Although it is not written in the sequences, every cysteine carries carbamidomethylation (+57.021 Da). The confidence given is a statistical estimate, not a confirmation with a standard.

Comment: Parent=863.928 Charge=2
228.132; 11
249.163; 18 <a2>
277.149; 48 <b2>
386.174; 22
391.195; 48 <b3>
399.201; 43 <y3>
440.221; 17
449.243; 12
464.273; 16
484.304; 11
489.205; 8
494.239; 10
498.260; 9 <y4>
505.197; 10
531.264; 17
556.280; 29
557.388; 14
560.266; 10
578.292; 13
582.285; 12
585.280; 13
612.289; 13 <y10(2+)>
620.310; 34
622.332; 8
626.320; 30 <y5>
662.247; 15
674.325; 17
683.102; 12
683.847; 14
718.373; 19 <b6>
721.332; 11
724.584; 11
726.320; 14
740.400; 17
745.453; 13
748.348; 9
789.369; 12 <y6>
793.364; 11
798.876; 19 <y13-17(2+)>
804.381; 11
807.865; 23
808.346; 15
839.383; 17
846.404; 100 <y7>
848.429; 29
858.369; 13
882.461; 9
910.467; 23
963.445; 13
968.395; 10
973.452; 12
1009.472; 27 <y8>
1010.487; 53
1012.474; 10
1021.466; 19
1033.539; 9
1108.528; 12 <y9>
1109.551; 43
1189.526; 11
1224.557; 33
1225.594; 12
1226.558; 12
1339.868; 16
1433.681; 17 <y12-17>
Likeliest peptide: LYNLDVYGYQVHDK
Confidence: confident
Modified residues: none; Chemical formula: C80H115N19O24; Explained intensity: 34%; Protein match: Neutral alpha-glucosidase C (Ganc, Q8BVW0); Location: 232-245; Observed mass: 1725.841 Da

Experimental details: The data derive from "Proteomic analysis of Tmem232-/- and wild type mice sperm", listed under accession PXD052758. The biological material was derived from Mus musculus. The study asks how loss of the transmembrane protein TMEM232 causes immotile, malformed sperm and male infertility in mice. Sperm from caudal epididymides of three Tmem232 knockout and three wild-type adult mice were compared by TMT-labelled quantitative proteomics. Experimental condition: material: sperm from caudal epididymis; time: 8 weeks old; multiplexed genotypes: Tmem232 knockout and wild type. Proteins were digested with trypsin. Recorded on timsTOF Pro. These are deconvoluted peaks, so an ion of higher charge, the precursor included, can appear at its 1+ m/z.